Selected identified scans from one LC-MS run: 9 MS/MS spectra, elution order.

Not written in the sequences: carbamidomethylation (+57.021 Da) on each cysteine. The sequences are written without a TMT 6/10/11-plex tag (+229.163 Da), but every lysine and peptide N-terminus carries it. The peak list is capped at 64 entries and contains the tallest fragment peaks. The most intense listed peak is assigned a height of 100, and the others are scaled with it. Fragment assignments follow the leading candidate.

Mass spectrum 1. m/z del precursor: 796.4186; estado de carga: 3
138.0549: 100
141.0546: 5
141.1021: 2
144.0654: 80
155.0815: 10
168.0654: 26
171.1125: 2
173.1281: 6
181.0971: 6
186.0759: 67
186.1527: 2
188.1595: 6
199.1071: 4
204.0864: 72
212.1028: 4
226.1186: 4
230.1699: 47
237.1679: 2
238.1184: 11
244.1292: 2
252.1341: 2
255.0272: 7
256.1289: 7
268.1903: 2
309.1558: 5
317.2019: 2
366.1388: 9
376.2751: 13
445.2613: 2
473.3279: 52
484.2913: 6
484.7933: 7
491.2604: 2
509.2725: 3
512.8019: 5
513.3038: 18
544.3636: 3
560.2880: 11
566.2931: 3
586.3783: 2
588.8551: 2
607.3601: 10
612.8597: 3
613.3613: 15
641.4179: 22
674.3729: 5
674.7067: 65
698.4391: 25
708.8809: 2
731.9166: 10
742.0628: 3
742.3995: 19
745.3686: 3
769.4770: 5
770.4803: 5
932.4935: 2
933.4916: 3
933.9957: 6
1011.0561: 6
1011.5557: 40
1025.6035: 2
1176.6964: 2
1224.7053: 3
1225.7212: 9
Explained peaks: y1 +K 376.2751; y4 +GSS 607.3601; y7 +PKD 1176.6964; y7++ 588.8551; y10++ +GQT 731.9166; b1 +S 317.2019; b3 +GA 445.2613; b4 +D 560.2880; b6 +GQ 745.3686; HexNAc fragment 138.0549; HexNAc fragment 144.0654; HexNAc-2H2O 168.0654; HexNAc-H2O 186.0759; HexNAc 204.0864; HexHexNAc 366.1388; Y0+++ 674.7067; Y1+++ 742.3995; Y0++ 1011.5557; int. TP-CO 171.1125; int. TP-H2O 181.0971; int. TP 199.1071; tag ion 230.1699
Best candidate: SGADGQTPKDGSSK with O-linked sugar of composition HexNAc1Hex1 (+365.132 Da) (unlocalised)
P(correct): 90%

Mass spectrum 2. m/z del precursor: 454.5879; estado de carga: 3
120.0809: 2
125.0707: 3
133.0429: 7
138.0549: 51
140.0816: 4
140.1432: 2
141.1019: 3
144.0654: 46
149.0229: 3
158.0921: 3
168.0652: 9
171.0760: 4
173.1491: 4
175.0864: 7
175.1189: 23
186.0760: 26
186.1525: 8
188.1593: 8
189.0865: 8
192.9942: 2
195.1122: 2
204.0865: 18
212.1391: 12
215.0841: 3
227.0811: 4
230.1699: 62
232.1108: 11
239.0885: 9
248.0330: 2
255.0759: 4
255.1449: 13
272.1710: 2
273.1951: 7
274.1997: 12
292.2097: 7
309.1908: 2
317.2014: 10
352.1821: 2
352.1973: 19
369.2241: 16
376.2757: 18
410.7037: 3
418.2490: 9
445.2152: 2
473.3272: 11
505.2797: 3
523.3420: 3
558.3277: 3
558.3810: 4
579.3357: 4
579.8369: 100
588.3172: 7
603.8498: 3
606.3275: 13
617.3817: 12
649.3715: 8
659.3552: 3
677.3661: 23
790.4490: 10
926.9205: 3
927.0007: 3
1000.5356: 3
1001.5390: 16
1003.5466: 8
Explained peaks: y1 +R 175.1189; y2 +P 272.1710; y3 +P 369.2241; b1 +S 317.2014; b2 +T 418.2490; b3 +S 505.2797; b4 +T 606.3275; b5 +A 677.3661; b6 +L 790.4490; y1-NH3 158.0921; y2-NH3 255.1449; y3-NH3 352.1973; b4-H2O 588.3172; b5-H2O 659.3552; a5 649.3715; HexNAc fragment 138.0549; HexNAc fragment 144.0654; HexNAc-2H2O 168.0652; HexNAc-H2O 186.0760; HexNAc 204.0865; Y0++ 579.8369; int. TS-H2O 171.0760; int. TS 189.0865; int. PP 195.1122; tag ion 230.1699
Best candidate: STSTALPPR, carrying O-linked sugar of composition HexNAc1 (+203.079 Da) at an undetermined site
P(correct): 90%

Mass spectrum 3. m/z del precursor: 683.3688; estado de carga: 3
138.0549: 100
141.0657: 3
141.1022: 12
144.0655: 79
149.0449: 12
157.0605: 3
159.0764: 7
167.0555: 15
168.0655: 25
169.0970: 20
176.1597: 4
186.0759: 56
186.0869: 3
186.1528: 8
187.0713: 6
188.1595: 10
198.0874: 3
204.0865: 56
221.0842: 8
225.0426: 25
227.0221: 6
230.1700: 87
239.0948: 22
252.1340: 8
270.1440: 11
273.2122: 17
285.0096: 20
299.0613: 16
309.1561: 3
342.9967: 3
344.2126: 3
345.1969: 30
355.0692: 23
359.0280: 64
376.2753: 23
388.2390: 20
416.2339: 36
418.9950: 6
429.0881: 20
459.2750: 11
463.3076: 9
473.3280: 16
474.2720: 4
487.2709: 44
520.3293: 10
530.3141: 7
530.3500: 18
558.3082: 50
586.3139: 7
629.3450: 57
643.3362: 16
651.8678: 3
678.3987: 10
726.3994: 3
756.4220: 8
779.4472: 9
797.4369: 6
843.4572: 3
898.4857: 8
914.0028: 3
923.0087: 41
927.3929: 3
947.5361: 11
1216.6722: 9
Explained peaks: y1 +K 376.2753; y2 +S 463.3076; y3 +G 520.3293; y5 +GT 678.3987; y6 +T 779.4472; y8 +PA 947.5361; y8++ 474.2720; y11 +PAT 1216.6722; b1 +D 345.1969; b2 +A 416.2339; b3 +A 487.2709; b4 +A 558.3082; b5 +A 629.3450; b6 +P 726.3994; b7 +A 797.4369; b8 +T 898.4857; a2 388.2390; a3 459.2750; a4 530.3141; HexNAc fragment 138.0549; HexNAc fragment 144.0655; HexNAc-2H2O 168.0655; HexNAc-H2O 186.0759; HexNAc 204.0865; Y0++ 923.0087; int. TG-H2O 141.0657; int. AP-CO 141.1022; int. TG 159.0764; int. AP 169.0970; int. PAT-H2O 252.1340; int. PAT 270.1440; tag ion 230.1700
Best candidate: DAAAAPATPATGTGSK plus O-linked sugar of composition HexNAc1 (+203.079 Da), site not determined
P(correct): 90%

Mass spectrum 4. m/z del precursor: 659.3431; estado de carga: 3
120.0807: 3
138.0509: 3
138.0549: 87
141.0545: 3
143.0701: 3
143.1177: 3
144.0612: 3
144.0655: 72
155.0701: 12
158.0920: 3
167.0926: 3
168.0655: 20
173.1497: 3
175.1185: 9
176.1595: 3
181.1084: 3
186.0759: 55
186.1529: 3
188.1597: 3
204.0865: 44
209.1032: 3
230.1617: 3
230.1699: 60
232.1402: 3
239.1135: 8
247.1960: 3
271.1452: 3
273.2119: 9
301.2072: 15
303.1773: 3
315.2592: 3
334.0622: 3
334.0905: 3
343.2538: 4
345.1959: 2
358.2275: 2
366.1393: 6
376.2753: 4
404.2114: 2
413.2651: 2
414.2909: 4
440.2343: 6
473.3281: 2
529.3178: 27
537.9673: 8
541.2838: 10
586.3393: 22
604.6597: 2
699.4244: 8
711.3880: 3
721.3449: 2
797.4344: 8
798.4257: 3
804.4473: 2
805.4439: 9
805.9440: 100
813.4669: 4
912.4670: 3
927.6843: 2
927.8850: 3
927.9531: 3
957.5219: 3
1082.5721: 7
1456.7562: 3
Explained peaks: y1 +R 175.1185; y2 +G 232.1402; y3 +A 303.1773; y4 +H 440.2343; y5 +T 541.2838; y5++ 271.1452; y7 +GI 711.3880; y8 +S 798.4257; y9 +N 912.4670; y11 +GI 1082.5721; b1 +A 301.2072; b2 +L 414.2909; b3 +D 529.3178; b4 +G 586.3393; b5 +I 699.4244; b6 +N 813.4669; b8 +SG 957.5219; y1-NH3 158.0920; a1 273.2119; HexNAc fragment 138.0549; HexNAc fragment 144.0655; HexNAc-2H2O 168.0655; HexNAc-H2O 186.0759; HexNAc 204.0865; HexHexNAc 366.1393; Y0++ 805.9440; int. HA-CO 181.1084; int. HA 209.1032; int. TH 239.1135; tag ion 230.1699
Best candidate: ALDGINSGITHAGR + O-linked sugar of composition HexNAc1Hex1 (+365.132 Da) (site open)
P(correct): 90%

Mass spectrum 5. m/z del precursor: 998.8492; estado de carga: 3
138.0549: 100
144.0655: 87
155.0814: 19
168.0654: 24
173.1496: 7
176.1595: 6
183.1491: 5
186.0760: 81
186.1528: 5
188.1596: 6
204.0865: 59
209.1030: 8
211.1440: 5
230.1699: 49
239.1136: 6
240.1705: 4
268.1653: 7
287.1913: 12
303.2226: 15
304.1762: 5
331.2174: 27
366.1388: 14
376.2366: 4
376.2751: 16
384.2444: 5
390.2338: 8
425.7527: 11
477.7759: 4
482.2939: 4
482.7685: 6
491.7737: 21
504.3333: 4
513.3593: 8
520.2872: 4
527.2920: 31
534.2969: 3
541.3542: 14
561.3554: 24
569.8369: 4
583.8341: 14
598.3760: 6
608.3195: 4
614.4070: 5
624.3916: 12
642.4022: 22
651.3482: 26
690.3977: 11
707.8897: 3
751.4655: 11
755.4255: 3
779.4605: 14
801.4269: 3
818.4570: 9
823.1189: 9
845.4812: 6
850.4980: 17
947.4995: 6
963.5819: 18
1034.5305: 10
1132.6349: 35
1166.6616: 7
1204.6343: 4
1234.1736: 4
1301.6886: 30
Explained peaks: y1 +K 376.2751; y2 +Q 504.3333; y3 +G 561.3554; y4 +E 690.3977; y5 +Q 818.4570; y6 +E 947.4995; y7 +S 1034.5305; y9 +GL 1204.6343; y10 +P 1301.6886; y10++ 651.3482; y11++ +L 707.8897; b1 +T 331.2174; b3 +PL 541.3542; b4 +T 642.4022; b5 +H 779.4605; b5++ 390.2338; b6 +A 850.4980; b6++ 425.7527; b7 +L 963.5819; b7++ 482.2939; y5-NH3 801.4269; b4-H2O 624.3916; a1 303.2226; a3 513.3593; a4 614.4070; a5 751.4655; HexNAc fragment 138.0549; HexNAc fragment 144.0655; HexNAc-2H2O 168.0654; HexNAc-H2O 186.0760; HexNAc 204.0865; HexHexNAc 366.1388; Y0+++ 755.4255; Y1+++ 823.1189; Y0++ 1132.6349; Y1++ 1234.1736; int. PG 155.0814; int. PL-CO 183.1491; int. HA 209.1030; int. PL 211.1440; int. TH 239.1136; int. LPG 268.1653; int. PLTHA 520.2872; tag ion 230.1699
Best candidate: TPLTHALPGLSEQEGQK, carrying O-linked sugar of composition HexNAc2Hex2 (+730.264 Da) at an undetermined site
P(correct): 90%

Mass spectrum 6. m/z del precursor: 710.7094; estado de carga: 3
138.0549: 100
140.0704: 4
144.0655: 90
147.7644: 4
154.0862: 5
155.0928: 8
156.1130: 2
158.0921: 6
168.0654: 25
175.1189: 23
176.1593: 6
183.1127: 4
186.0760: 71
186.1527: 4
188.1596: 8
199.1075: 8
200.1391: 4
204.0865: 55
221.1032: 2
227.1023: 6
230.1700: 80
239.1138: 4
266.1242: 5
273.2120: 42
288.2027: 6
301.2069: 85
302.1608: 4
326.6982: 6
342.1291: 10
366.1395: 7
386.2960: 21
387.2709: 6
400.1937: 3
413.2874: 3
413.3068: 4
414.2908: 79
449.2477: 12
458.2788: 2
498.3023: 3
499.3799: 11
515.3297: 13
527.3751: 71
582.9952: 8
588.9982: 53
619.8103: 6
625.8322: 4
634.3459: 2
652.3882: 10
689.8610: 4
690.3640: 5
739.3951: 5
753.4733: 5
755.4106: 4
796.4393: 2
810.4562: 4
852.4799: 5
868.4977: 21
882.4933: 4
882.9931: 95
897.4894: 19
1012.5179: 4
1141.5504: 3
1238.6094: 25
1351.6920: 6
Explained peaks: y1 +R 175.1189; y2 +L 288.2027; y3 +V 387.2709; y4 +Q 515.3297; y5 +H 652.3882; y5++ 326.6982; y7 +GT 810.4562; y8 +S 897.4894; y8++ 449.2477; y9 +D 1012.5179; y10 +E 1141.5504; y11 +P 1238.6094; y11++ 619.8103; y12 +L 1351.6920; b1 +A 301.2069; b2 +L 414.2908; b3 +L 527.3751; b5 +PE 753.4733; b6 +D 868.4977; b10++ 625.8322; b11++ +Q 689.8610; b12++ +V 739.3951; y1-NH3 158.0921; y4-NH3 498.3023; a1 273.2120; a2 386.2960; a3 499.3799; HexNAc fragment 138.0549; HexNAc fragment 144.0655; HexNAc-2H2O 168.0654; HexNAc-H2O 186.0760; HexNAc 204.0865; HexHexNAc 366.1395; Y0+++ 588.9982; Y0++ 882.9931; int. PE-CO 199.1075; int. TH-H2O 221.1032; int. PE 227.1023; int. TH 239.1138; int. HQ 266.1242; int. PED 342.1291; tag ion 230.1700; b11++ M+1 690.3640
Best candidate: ALLPEDSGTHQVLR plus O-linked sugar of composition HexNAc1Hex1 (+365.132 Da), site not determined
P(correct): 90%

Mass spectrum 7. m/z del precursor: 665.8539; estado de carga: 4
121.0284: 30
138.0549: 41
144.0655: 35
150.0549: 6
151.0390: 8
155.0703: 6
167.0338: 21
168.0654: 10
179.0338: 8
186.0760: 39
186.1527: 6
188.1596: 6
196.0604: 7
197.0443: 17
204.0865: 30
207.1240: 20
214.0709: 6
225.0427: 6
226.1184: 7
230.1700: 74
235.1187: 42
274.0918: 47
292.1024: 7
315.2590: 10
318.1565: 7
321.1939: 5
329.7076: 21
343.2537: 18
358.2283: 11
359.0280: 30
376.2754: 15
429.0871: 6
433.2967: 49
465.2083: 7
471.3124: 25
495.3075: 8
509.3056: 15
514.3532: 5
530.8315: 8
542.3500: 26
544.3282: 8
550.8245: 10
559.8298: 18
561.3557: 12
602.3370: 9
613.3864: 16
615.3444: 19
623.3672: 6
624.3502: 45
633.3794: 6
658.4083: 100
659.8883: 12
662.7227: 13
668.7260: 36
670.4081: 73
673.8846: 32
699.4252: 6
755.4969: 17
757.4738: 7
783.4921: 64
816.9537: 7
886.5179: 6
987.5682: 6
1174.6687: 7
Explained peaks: y1 +K 376.2754; y2 +G 433.2967; y3 +Q 561.3557; y4 +P 658.4083; y4++ 329.7076; y5 +V 757.4738; y6 +E 886.5179; y7 +T 987.5682; b1 +L 343.2537; b2 +Q 471.3124; b3 +A 542.3500; b4 +A 613.3864; b5 +G 670.4081; b6 +L 783.4921; b8++ +PH 509.3056; b9++ +T 559.8298; b10++ +E 624.3502; b11++ +V 673.8846; y3-NH3 544.3282; y4-NH3++ 321.1939; y9-H2O++ 602.3370; b9-H2O++ 550.8245; b10-H2O++ 615.3444; a1 315.2590; a3 514.3532; a6 755.4969; HexNAc fragment 138.0549; HexNAc fragment 144.0655; HexNAc-2H2O 168.0654; HexNAc-H2O 186.0760; HexNAc 204.0865; NeuAc-H2O 274.0918; NeuAc 292.1024; Y0+++ 668.7260; int. PH-CO 207.1240; int. PQ 226.1184; int. PH 235.1187; int. PHTE 465.2083; tag ion 230.1700
Best candidate: LQAAGLPHT[Glycan:O-HexNAc1Hex1NeuAc1]EVPQGK
P(correct): 90%
Error: +0.7 ppm; Backbone bonds with an ion: 13 of 14; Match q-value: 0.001; Residues the ladder does not order: P7-H8

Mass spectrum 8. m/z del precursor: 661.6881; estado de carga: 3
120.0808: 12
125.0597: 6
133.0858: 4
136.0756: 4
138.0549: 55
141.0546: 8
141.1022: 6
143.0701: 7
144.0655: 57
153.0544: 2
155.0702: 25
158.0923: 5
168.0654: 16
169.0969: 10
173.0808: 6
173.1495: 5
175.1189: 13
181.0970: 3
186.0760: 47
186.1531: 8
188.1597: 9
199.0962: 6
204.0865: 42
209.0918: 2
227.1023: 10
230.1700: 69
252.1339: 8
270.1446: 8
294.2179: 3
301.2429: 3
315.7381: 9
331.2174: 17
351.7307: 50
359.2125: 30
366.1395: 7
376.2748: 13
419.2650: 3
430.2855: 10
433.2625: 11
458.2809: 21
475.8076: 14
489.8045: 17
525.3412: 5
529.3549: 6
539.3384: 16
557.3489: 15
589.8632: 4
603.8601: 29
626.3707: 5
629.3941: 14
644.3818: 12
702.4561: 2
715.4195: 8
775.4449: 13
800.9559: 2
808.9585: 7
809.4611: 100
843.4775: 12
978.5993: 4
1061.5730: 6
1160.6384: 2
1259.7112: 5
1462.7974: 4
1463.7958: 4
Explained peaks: y1 +R 175.1189; y7 775.4449; y10 +SAQ 1061.5730; y11 +V 1160.6384; y12 +V 1259.7112; b1 +E 359.2125; b2 +V 458.2809; b3 +V 557.3489; b4 +S 644.3818; b5 +A 715.4195; b6 +Q 843.4775; y1-NH3 158.0923; b3-H2O 539.3384; b4-H2O 626.3707; a1 331.2174; a2 430.2855; a3 529.3549; HexNAc fragment 138.0549; HexNAc fragment 144.0655; HexNAc-2H2O 168.0654; HexNAc-H2O 186.0760; HexNAc 204.0865; HexHexNAc 366.1395; Y0++ 809.4611; int. PA-CO 141.1022; int. PA 169.0969; int. PAT-H2O 252.1339; int. PAT 270.1446; Imm-F 120.0808; tag ion 230.1700
Best candidate: EVVSAQPATFLAR + O-linked sugar of composition HexNAc1Hex1 (+365.132 Da) (site open)
P(correct): 90%

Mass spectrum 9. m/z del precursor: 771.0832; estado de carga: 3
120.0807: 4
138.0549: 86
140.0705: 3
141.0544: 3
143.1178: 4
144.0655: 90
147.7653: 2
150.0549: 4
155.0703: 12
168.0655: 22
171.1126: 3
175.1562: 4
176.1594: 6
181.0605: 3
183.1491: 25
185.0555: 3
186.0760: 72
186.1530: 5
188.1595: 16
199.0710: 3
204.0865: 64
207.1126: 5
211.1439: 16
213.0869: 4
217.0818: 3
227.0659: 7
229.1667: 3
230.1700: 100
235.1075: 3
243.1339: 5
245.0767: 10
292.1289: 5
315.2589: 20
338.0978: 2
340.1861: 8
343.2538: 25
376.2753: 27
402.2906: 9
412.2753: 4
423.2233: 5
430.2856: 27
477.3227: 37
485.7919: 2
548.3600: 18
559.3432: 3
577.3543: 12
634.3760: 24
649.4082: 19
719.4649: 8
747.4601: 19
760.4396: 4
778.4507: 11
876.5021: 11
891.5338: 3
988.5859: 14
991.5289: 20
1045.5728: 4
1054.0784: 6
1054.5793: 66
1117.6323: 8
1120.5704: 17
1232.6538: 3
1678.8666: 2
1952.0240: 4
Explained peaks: y1 +K 376.2753; y2 +T 477.3227; y3 +A 548.3600; y4 +T 649.4082; y5 +E 778.4507; y6 +L 891.5338; y7 +P 988.5859; y8 +E 1117.6323; y9 +D 1232.6538; y13 1678.8666; b1 +L 343.2538; b2 +S 430.2856; b3 +F 577.3543; b4 +G 634.3760; b5 +L 747.4601; b6 +E 876.5021; b7 +D 991.5289; b8 +E 1120.5704; y5-H2O 760.4396; y7-H2O++ 485.7919; b2-H2O 412.2753; b3-H2O 559.3432; a1 315.2589; a2 402.2906; a5 719.4649; HexNAc fragment 138.0549; HexNAc fragment 144.0655; HexNAc-2H2O 168.0655; HexNAc-H2O 186.0760; HexNAc 204.0865; Y0++ 1054.5793; int. GL-CO 143.1178; int. GL 171.1126; int. PL-CO 183.1491; int. SF-CO 207.1126; int. PL 211.1439; int. ED-CO 217.0818; int. ED-H2O 227.0659; int. SF 235.1075; int. LE 243.1339; int. ED 245.0767; int. SFG 292.1289; int. EPL 340.1861; Imm-F 120.0807; tag ion 230.1700
Best candidate: LSFGLEDEPLETATK plus O-linked sugar of composition HexNAc1 (+203.079 Da), site not determined
P(correct): 90%

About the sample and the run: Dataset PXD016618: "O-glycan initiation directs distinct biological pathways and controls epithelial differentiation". The analysed material came from Homo sapiens. Reduction, alkylation, tryptic digestion, neuraminidase desialylation, TMT10plex labelling of wild type and GALNT1/2/3 knockout clones, Jacalin lectin weak affinity enrichment, high pH fractionation; nanoLC on Orbitrap Fusion with HCD/ETD fragmentation. Experimental condition: run type: fraction series; strain: HaCaT; material: keratinocyte cell line; extract: Jacalin lectin enriched desialylated O-glycopeptides; method: TMT10plex, Orbitrap Fusion, HCD/ETD; mixed conditions: wild type, GALNT1 knockout, GALNT2 knockout, GALNT3 knockout (three clones each); fraction: high pH fraction 4. Protease used: trypsin.